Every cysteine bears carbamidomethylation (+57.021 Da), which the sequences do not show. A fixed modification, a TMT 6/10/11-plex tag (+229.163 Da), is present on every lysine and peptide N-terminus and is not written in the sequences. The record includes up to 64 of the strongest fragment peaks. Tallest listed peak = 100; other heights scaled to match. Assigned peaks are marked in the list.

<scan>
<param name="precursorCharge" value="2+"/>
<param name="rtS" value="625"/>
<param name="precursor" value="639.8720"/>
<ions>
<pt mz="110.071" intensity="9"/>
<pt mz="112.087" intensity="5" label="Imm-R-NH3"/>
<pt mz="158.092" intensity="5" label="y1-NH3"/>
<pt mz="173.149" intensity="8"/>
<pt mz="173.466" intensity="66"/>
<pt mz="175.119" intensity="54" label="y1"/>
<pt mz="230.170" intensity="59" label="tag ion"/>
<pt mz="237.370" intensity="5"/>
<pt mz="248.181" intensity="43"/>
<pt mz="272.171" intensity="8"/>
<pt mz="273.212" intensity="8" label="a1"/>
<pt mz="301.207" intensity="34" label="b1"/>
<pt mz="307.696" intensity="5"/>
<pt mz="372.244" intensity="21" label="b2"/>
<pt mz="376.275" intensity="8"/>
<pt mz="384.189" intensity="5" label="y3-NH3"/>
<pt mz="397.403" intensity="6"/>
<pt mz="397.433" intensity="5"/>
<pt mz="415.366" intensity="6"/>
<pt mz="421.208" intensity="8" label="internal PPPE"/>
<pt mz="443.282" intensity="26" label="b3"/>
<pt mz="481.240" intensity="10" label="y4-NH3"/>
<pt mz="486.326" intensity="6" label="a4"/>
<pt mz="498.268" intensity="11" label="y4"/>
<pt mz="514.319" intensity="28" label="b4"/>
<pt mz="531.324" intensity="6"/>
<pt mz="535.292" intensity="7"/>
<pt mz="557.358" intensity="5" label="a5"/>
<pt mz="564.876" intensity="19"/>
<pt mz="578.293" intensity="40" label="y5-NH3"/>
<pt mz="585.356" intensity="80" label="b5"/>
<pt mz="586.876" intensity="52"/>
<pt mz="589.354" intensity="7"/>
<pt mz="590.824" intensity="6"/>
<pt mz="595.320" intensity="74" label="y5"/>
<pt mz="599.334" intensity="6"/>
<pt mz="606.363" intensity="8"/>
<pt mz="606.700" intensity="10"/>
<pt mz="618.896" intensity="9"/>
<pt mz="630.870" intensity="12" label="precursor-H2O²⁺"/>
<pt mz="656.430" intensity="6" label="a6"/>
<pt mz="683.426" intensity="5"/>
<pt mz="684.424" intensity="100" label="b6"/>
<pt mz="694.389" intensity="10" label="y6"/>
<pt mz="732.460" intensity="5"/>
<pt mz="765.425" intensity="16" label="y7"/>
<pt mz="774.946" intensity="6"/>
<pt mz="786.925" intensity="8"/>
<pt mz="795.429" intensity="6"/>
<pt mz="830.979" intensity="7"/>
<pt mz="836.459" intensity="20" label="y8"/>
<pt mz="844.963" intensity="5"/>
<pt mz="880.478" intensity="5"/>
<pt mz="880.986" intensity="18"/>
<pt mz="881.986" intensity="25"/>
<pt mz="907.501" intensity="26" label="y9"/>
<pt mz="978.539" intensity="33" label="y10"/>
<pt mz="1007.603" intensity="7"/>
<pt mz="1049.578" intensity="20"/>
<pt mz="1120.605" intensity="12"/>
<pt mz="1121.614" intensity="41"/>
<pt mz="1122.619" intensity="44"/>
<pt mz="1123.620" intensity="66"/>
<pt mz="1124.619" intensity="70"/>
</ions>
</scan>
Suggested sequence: AAAAAVPPPER (prob. 0.99)
Modifications: only the fixed ones
Elemental formula: C54[13C]4H96N15[15N]O16
Precursor mass error: -0.0 ppm
Intensity explained: 52%
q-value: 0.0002
Species: Chaetomium thermophilum
Observed mass: 1277.729 Da

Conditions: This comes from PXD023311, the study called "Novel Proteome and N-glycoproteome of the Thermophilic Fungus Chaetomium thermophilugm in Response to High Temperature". Organism of origin: Thermochaetoides thermophila. The proteins underwent trypsin digestion. For these measurements the instrument was Q Exactive Plus and fragmentation was done by HCD.